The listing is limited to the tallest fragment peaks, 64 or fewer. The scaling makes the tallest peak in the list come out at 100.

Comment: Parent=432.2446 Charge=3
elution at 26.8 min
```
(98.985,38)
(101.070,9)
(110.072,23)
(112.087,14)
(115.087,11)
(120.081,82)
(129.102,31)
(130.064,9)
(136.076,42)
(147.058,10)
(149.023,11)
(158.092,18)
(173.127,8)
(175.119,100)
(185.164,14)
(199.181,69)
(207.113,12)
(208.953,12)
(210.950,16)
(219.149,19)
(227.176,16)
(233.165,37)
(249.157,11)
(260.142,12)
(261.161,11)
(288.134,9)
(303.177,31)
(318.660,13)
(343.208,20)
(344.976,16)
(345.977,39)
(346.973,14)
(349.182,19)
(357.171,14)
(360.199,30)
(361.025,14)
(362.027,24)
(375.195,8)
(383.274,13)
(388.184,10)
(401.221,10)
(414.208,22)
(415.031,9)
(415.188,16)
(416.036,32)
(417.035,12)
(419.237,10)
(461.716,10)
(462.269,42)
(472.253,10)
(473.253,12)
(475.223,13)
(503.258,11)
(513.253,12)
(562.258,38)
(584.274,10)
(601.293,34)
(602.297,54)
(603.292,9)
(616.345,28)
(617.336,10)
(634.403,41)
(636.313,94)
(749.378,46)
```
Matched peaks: 101.070 [Q immonium]; 112.087 [R-NH3 immonium]; 158.092 [y1-NH3]; 175.119 [y1]; 303.177 [y2]; 360.199 [y3]; 383.274 [b3]; 475.223 [y4]; 562.258 [y5]; 634.403 [b6]
Assignment: IRIPPGVSDGQR [0.99]
Error: -2.6 ppm; Explained intensity: 21%; Bond coverage: 7 of 11; Organism: Frankia alni; Observed mass: 1293.712 Da; Residues whose order the peaks leave open: I1-I3, P4-G6

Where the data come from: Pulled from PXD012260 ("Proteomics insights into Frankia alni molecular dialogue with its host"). The specimen is from Frankia alni ACN14a. Conditions of this sample: strain: ACN14a. Proteolytic enzyme: trypsin. Mass spectrometer: Q Exactive.